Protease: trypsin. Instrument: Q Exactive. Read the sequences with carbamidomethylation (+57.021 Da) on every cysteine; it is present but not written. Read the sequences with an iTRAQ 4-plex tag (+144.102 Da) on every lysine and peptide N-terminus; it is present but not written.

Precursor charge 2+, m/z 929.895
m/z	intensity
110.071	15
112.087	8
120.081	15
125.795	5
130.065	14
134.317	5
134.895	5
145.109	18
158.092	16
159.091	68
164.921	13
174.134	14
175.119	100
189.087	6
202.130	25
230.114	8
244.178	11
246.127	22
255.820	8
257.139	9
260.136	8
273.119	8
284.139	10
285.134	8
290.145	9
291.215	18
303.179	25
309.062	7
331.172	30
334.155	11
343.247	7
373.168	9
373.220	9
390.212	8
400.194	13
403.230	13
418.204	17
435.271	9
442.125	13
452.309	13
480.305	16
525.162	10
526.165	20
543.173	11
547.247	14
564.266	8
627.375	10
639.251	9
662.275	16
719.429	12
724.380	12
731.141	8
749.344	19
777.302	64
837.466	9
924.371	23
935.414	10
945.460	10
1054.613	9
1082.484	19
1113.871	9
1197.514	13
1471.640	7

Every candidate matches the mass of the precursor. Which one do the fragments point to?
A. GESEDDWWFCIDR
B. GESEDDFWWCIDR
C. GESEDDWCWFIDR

B, that is, GESEDDFWWCIDR.

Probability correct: 0.99
Annotated peaks: immonium R-NH3 (112.09) | immonium F (120.08) | whole tag (145.11) | y1-NH3 (158.09) | immonium W (159.09) | a1 (174.13) | y1 (175.12) | b1 (202.13) | y2-NH3 (273.12) | y2 (290.15) | a2 (303.18) | b2 (331.17) | int. FW (334.16) | int. WW (373.17) | a3 (390.21) | b3-H2O (400.19) | y3 (403.23) | b3 (418.20) | b4 (547.25) | b5 (662.28) | y5 (749.34) | b6 (777.30) | b7 (924.37) | y6 (935.41) | y7 (1082.48) | y8 (1197.51)